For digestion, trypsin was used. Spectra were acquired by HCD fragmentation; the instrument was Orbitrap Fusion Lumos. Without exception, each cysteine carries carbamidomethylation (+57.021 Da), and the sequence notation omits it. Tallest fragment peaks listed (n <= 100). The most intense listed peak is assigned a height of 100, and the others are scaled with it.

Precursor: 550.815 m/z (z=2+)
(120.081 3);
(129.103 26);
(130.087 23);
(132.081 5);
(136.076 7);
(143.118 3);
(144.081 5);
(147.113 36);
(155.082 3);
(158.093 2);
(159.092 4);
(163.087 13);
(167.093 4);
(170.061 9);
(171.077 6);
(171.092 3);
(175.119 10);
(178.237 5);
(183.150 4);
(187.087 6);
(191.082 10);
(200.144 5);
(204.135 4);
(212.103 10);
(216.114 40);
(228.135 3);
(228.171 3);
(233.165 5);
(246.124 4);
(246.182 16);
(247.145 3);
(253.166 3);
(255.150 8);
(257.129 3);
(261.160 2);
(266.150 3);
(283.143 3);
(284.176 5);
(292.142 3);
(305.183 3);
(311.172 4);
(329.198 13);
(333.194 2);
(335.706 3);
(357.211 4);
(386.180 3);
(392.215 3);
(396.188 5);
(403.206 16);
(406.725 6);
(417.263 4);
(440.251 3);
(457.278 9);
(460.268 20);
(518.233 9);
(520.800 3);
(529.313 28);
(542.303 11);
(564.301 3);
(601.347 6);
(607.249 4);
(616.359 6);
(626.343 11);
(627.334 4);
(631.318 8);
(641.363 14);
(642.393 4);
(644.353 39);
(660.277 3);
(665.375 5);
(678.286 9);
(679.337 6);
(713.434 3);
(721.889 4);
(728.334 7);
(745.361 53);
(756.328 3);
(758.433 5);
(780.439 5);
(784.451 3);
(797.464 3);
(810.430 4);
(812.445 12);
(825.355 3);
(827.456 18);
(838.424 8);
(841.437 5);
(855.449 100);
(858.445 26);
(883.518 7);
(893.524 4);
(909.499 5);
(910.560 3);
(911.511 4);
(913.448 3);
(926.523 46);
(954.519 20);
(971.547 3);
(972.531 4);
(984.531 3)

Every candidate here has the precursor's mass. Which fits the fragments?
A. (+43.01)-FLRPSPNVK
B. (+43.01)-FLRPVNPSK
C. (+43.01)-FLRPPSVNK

Choice A, (+43.01)-FLRPSPNVK. Matched b and y fragment ions: 10 for A, 7 for B and 8 for C.

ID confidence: strong
Interpreted peaks: 855.45: b_7, 926.52: a_8, 644.35: b_5, 147.11: y_1, 129.10: y_1-H2O, 130.09: y_1-NH3, 460.27: b_3, 954.52: b_8, 827.46: a_7, 246.18: y_2, 641.36: y_6, 163.09: a_1, 542.30: parent-NH3++, 626.34: b_5-H2O, 191.08: b_1, 457.28: y_4, 838.42: b_7-NH3, 616.36: a_5, 780.44: y_7-NH3, 396.19: int PSPN, 311.17: int PNV, 893.52: y_8-NH3, 228.17: y_2-H2O, 440.25: y_4-NH3, 797.46: y_7, 120.08: immonium F